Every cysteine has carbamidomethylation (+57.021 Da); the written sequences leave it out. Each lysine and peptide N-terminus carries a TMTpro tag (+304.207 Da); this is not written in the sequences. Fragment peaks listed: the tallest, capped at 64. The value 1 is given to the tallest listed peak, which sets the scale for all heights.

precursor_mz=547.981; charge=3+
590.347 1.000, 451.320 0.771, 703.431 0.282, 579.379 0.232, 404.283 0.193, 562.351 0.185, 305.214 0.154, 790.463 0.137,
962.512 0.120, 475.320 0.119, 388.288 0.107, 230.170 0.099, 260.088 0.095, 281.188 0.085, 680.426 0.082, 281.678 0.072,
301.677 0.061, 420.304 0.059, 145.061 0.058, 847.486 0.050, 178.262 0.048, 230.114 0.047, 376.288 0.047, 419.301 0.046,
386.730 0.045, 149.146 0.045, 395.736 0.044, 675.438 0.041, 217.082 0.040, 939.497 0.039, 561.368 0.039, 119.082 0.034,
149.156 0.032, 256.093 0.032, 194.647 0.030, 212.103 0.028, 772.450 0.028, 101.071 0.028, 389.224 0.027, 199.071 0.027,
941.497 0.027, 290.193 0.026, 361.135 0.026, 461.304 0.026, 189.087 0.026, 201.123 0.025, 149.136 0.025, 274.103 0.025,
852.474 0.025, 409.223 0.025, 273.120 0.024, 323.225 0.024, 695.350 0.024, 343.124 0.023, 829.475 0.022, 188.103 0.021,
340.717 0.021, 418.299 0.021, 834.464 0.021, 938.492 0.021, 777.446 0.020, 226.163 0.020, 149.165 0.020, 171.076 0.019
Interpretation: VADISGDTQK 0.99
Calculated monoisotopic mass: 1640.9230 Da | Explained intensity: 80% | Backbone bonds with an ion: 9 of 9 | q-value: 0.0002 | Protein match: Staphylococcal nuclease domain-containing protein 1 (Snd1, Q78PY7) | Location: 504-513 | Species: Mus musculus | Neutral mass: 1640.921 Da
Labelled peaks: y1 (451.320); y1 2+ (226.163); y2 (579.379); y2 2+ (290.193); y3 (680.426); y3 2+ (340.717); y5 (852.474); b1 (404.283); b2 (475.320); b3 (590.347); b4 (703.431); b5 (790.463); b6 (847.486); b7 (962.512); y2-H2O (561.368); y2-NH3 2+ (281.678); y4-H2O (777.446); y4-H2O 2+ (389.224); y5-H2O (834.464); b5-H2O (772.450); b6-H2O (829.475); a1 (376.288); a3 (562.351); a4 (675.438); internal-SG (145.061); internal-DT-CO (189.087); internal-DT-H2O (199.071); internal-IS (201.123); internal-TQ-H2O (212.103); internal-DT (217.082); internal-TQ (230.114); internal-GDT-H2O (256.093); internal-SGD (260.088); internal-GDT (274.103); internal-SGDT (361.135); imm. Q (101.071); cleaved tag (305.214)

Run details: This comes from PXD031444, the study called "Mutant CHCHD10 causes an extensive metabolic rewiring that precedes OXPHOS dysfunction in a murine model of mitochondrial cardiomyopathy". This sample is of Mus musculus origin. The protein sample was treated with trypsin for digestion. Note that the data were acquired on Orbitrap Fusion Lumos with HCD fragmentation.